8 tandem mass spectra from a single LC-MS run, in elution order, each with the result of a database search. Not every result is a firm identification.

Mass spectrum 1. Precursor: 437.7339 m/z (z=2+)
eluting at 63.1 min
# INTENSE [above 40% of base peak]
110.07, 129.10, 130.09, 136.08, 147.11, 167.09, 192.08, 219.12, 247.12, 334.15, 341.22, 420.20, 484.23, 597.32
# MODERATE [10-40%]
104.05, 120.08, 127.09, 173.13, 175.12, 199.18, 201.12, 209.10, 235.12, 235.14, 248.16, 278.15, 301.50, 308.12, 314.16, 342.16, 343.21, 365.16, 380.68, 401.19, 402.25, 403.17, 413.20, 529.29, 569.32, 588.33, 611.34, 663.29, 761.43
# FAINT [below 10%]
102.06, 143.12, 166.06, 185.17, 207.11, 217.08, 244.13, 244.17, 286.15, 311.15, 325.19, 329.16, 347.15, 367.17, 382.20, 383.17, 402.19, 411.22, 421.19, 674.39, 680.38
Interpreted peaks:
- 147.11: y1
- 278.15: y2
- 680.38: y6
- 342.16: b2
- 413.20: b3
- 484.23: b4
- 597.32: b5
- 129.10: y1-18
- 130.09: y1-17
- 167.09: a1
- 314.16: a2
- 569.32: a5
- 104.05: M immonium
- 110.07: H immonium
- 120.08: F immonium
Peptide matches:
  H(cam)FAAIMK: moderate
  (cam)-HFAAIMK: very weak

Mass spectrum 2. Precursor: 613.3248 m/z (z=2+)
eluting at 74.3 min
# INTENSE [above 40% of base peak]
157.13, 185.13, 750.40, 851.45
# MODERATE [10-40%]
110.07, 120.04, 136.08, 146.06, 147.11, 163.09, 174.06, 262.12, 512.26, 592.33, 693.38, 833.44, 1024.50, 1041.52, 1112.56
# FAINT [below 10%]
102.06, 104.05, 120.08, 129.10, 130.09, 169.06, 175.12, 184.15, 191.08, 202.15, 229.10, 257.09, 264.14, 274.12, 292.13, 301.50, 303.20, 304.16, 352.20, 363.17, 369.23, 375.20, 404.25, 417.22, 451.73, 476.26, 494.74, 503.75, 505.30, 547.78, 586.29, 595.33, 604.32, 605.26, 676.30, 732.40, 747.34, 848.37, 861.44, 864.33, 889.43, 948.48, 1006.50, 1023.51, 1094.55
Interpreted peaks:
- 147.11: y1
- 303.20: y3
- 404.25: y4
- 505.30: y5
- 592.33: y6
- 693.38: y7
- 750.40: y8
- 851.45: y9
- 1041.52: y10
- 1112.56: y11
- 185.13: b2
- 375.20: b3
- 129.10: y1-18
- 130.09: y1-17
- 732.40: y8-18
- 833.44: y9-18
- 417.22: y9-18^2
- 1023.51: y10-18
- 1024.50: y10-17
- 512.26: y10-18^2
- 1094.55: y11-18
- 547.78: y11-18^2
- 157.13: a2
- 604.32: parent-18^2
- 262.12: AW(kyn) internal
- 264.14: W(kyn)T-28 internal
- 274.12: W(kyn)T-18 internal
- 292.13: W(kyn)T internal
- 363.17: AW(kyn)T internal
Peptide matches:
  LAW(kyn)TGTSTTGVK: strong
Mods: oxidation to kynurenine on W3 | Explained intensity: 65% | Protein match: Activator of 90 kDa heat shock protein ATPase homolog 1 (AHSA1, E1C123)

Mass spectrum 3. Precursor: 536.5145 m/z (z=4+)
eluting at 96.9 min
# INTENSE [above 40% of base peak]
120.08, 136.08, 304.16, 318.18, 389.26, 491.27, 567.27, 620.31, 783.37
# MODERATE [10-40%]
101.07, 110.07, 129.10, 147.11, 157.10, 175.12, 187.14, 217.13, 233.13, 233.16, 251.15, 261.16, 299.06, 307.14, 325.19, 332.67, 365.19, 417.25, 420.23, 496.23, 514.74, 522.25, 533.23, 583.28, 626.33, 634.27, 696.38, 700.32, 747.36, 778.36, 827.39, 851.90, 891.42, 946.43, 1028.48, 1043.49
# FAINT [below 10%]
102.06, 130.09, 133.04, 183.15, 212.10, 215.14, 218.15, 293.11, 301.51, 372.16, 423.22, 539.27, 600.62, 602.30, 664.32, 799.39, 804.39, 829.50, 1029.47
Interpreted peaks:
- 175.12: y1
- 304.16: y2
- 533.23: y4
- 634.27: y5
- 747.36: y6
- 804.39: y7
- 891.42: y8
- 1028.48: y9
- 514.74: y9^2
- 583.28: y10^2
- 700.32: y12^2
- 778.36: y14^2
- 851.90: y15^2
- 600.62: y16^3
- 212.10: b2-18
- 325.19: b3-18
- 423.22: b4-17
- 626.33: b6-18
- 101.07: a1
- 102.06: E immonium
- 110.07: H immonium
- 120.08: F immonium
- 136.08: Y immonium
Peptide matches:
  QTIPFGVAYHHSGLTNDER with an M+1 precursor: very strong
Mods: none | Explained intensity: 36% | Protein match: Helicase POLQ-like (HELQ, A0A8V0XG98)

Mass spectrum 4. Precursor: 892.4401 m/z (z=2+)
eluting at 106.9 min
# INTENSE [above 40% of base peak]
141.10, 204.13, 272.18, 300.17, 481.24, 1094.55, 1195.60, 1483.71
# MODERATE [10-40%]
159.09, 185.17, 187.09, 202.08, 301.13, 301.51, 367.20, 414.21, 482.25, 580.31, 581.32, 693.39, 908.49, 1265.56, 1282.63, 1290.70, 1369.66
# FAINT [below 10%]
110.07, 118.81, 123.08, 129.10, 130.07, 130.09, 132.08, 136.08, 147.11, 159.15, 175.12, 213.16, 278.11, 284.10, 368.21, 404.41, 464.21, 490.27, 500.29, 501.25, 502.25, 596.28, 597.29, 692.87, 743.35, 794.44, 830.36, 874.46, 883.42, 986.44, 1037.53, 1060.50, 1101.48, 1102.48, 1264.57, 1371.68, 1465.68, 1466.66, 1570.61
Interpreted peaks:
- 147.11: y1
- 204.13: y2
- 367.20: y3
- 481.24: y4
- 580.31: y5
- 693.39: y6
- 794.44: y7
- 908.49: y8
- 1037.53: y9
- 1094.55: y10
- 1195.60: y11
- 1282.63: y12
- 1369.66: y13
- 1483.71: y14
- 300.17: b2
- 414.21: b3
- 501.25: b4
- 129.10: y1-18
- 130.09: y1-17
- 464.21: y4-17
- 1465.68: y14-18
- 1466.66: y14-17
- 272.18: a2
- 883.42: parent-17^2
- 185.17: LV-28 internal
- 202.08: NS internal
- 213.16: LV internal
- 278.11: NY internal
- 301.13: WN internal
- 490.27: LVNY internal
- 136.08: Y immonium
- 159.09: W immonium
Peptide matches:
  LWNSSTGENTLVNYGK with an M+1 precursor: very strong
Mods: none | Explained intensity: 70% | Protein match: DNA excision repair protein ERCC-8 (ERCC8, A0A8V0YGC8)

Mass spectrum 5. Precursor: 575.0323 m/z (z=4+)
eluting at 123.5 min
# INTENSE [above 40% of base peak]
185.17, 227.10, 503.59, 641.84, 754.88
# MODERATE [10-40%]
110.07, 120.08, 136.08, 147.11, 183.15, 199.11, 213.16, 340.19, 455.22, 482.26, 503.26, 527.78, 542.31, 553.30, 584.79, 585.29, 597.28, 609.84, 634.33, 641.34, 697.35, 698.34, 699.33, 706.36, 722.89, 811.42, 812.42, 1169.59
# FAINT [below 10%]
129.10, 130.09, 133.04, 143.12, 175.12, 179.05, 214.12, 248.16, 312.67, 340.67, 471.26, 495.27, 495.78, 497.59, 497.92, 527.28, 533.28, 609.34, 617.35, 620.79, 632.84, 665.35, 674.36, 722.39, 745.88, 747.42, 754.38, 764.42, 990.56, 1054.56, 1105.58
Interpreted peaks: none
Peptide matches: no peptide assigned

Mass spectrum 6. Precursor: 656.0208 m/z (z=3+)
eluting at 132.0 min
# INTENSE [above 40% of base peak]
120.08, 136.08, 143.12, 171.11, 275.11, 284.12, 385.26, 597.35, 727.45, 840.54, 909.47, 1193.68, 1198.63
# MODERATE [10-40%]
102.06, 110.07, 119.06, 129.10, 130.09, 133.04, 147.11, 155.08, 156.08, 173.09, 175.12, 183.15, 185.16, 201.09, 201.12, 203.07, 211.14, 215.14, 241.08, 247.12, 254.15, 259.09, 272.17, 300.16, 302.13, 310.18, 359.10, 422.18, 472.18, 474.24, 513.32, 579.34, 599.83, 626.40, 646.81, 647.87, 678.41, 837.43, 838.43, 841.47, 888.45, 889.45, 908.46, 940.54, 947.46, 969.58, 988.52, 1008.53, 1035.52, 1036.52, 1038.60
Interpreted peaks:
- 175.12: y1
- 272.17: y2
- 385.26: y3
- 579.34: y5
- 678.41: y6
- 841.47: y7
- 940.54: y8
- 1193.68: y11
- 597.35: y11^2
- 647.87: y12^2
- 171.11: b2
- 300.16: b3
- 889.45: y16-17^2
- 838.43: b16-18^2
- 143.12: a2
- 254.15: PGV internal
- 102.06: E immonium
- 110.07: H immonium
- 136.08: Y immonium
Peptide matches:
  VAEEELTPGVVYVGHLPR with an M+1 precursor: very strong
Mods: none | Explained intensity: 37% | Protein match: Nucleolar protein interacting with the FHA domain of MKI67 (NIFK, A0A8V0ZLX0)

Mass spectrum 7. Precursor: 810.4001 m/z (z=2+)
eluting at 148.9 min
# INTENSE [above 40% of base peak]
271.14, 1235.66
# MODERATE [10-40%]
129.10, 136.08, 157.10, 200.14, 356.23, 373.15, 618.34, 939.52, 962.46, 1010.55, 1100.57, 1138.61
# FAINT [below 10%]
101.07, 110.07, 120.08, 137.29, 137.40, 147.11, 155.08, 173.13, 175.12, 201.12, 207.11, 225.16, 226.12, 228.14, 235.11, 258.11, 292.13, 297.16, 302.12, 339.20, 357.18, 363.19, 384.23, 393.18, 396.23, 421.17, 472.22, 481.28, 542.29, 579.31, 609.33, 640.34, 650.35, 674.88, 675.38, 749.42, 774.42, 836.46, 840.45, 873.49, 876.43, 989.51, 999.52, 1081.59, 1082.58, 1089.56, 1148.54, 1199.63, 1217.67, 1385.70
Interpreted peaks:
- 147.11: y1
- 579.31: y5
- 650.35: y6
- 749.42: y7
- 836.46: y8
- 999.52: y9
- 1100.57: y10
- 1199.63: y11
- 1385.70: y13
- 235.11: b2
- 292.13: b3
- 421.17: b4
- 129.10: y1-18
- 207.11: a2
- 393.18: a4
- 120.08: F immonium
- 136.08: Y immonium
Peptide matches:
  YAGEVTYSVAGFLDK: strong
Mods: none | Explained intensity: 17% | Protein match: Unconventional myosin-Ic (MYO1C, Q5ZLA6)

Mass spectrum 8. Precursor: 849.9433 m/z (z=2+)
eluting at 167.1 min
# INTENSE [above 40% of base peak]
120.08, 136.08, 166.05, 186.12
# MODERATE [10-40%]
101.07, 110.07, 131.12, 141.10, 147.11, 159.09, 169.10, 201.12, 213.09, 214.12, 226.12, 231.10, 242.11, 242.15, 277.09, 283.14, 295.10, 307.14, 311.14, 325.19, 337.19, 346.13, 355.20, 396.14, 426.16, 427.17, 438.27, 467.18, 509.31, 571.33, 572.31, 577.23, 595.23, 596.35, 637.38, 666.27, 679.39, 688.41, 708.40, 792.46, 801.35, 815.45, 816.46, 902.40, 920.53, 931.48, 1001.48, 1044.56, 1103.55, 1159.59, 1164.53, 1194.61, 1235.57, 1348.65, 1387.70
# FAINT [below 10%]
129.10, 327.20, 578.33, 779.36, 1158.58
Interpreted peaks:
- 166.05: y1
- 295.10: y2
- 396.14: y3
- 467.18: y4
- 595.23: y5
- 666.27: y6
- 779.36: y7
- 1103.55: y10
- 242.15: b2
- 596.35: b6
- 920.53: b9
- 231.10: y2-64
- 277.09: y2-18
- 577.23: y5-18
- 578.33: b6-18
- 242.11: PGS internal
- 325.19: PQV internal
- 355.20: PGSL internal
- 438.27: LPQV internal
- 509.31: PQVLA internal
- 101.07: Q immonium
Peptide matches:
  LQPGSLPQVLAQATEM(ox): very strong
Mods: oxidation on M16 | Explained intensity: 31%

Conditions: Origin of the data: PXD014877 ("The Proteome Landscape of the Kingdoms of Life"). Conditions of this sample: organism: Gallus gallus; fraction: high-pH fraction 7. enzyme=trypsin. Fragment spectra were generated by HCD and measured on Q Exactive.